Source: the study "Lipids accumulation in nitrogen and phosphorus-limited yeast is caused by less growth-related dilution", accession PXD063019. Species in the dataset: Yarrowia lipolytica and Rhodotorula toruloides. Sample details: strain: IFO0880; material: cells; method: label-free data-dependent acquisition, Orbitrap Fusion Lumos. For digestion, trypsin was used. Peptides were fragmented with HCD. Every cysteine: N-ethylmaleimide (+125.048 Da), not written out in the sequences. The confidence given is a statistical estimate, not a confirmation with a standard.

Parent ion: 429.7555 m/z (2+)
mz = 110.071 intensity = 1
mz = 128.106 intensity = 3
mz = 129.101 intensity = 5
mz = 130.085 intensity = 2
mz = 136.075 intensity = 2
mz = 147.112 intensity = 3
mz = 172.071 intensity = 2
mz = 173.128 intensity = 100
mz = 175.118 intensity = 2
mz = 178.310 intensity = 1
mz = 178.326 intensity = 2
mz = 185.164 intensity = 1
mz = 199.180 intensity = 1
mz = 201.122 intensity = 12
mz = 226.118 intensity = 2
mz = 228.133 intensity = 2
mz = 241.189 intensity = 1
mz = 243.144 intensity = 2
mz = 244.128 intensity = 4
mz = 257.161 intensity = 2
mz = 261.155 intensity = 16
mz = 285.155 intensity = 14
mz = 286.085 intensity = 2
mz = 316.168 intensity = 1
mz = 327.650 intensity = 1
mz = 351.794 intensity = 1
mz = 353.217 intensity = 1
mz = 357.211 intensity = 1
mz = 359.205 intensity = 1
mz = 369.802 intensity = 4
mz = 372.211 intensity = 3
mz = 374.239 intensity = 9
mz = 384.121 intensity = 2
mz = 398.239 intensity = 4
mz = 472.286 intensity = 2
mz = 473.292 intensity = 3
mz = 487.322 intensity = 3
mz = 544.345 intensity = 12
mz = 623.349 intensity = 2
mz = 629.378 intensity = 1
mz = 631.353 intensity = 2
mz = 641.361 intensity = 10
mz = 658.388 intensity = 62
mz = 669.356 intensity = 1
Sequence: SINGLINK
Probability correct: 99%
Mass error: -0.7 ppm; Cleavages seen: 6 of 7; Stretches of unproven order: S1-I2
Peak labels:
y1	147.112
y2	261.155
y3	374.239
y4	487.322
y5	544.345
y6	658.388
b2	201.122
y1-H2O	129.101
y1-NH3	130.085
y2-H2O	243.144
y2-NH3	244.128
y3-NH3	357.211
y6-NH3	641.361
a2	173.128
int(NG)	172.071
int(IN)	228.133
int(ING)	285.155
int(INGL)	398.239